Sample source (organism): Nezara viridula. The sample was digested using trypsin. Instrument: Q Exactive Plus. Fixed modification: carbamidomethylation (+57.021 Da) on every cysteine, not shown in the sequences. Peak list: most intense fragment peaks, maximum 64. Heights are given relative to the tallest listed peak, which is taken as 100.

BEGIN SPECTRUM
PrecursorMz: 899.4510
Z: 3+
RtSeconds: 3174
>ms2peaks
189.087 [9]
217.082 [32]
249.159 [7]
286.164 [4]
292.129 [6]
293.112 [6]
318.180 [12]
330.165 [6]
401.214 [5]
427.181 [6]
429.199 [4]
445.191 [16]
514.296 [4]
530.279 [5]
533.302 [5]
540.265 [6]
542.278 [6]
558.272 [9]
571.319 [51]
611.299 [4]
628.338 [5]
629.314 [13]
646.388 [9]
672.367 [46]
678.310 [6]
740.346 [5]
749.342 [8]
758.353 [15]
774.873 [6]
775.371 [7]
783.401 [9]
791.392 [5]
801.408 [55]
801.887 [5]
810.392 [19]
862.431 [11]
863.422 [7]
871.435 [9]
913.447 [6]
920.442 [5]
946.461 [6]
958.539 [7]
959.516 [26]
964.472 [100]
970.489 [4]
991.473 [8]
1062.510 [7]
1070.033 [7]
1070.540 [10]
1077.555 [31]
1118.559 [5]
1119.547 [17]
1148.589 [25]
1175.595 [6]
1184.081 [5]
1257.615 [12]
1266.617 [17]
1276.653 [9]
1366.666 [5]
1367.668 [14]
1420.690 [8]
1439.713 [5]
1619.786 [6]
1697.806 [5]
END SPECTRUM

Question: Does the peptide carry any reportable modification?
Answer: No, nothing to report.

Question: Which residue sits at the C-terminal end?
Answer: Arginine (R)

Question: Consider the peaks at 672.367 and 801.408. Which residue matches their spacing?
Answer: The gap amounts to 129.041; the matching residue is glutamate (E) at residue mass 129.043.

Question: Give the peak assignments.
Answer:
571.32	y5+
286.16	y5++
672.37	y6+ +T
801.41	y7+ +E
964.47	y8+ +Y
1077.56	y9+ +L
1148.59	y10+ +A
1276.65	y11+ +Q
1439.71	y12+ +Y
1697.81	y14+ +EE
913.45	y15++ +K
1070.03	y18++ +AEI
1184.08	y20++ +DL
217.08	b2+ +SE
330.17	b3+ +I
445.19	b4+ +D
558.27	b5+ +L
629.31	b6+ +A
758.35	b7+ +E
871.44	b8+ +I
1257.62	b11+ +KEE
1420.69	b12+ +Y
774.87	b13++ +Q
1619.79	b14+ +A
810.39	b14++
783.40	y7-H2O+
946.46	y8-H2O+
530.28	y9-H2O++
427.18	b4-H2O+
540.27	b5-H2O+
611.30	b6-H2O+
740.35	b7-H2O+
801.89	b14-NH3++
189.09	a2+
292.13	internal YQ
293.11	internal EY
429.20	internal DLAE
775.37	b13++ isotope
1070.54	y18++ isotope

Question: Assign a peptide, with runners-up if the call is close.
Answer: SEIDLAEIKEEYQALYETPLADR (99%)

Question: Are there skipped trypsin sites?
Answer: Number missed: 1, directly after K9.

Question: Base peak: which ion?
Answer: m/z 964.472 corresponds to y8+, i.e. the last 8 residues (YETPLADR), charge 1+.

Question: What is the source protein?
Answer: Annexin (NEZAVI_LOCUS1850, A0A9P0GYC6), residues 310 to 332.

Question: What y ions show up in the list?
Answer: y5, y6, y7, y8, y9, y10, y11, y12, y14, y15, y18 and y20.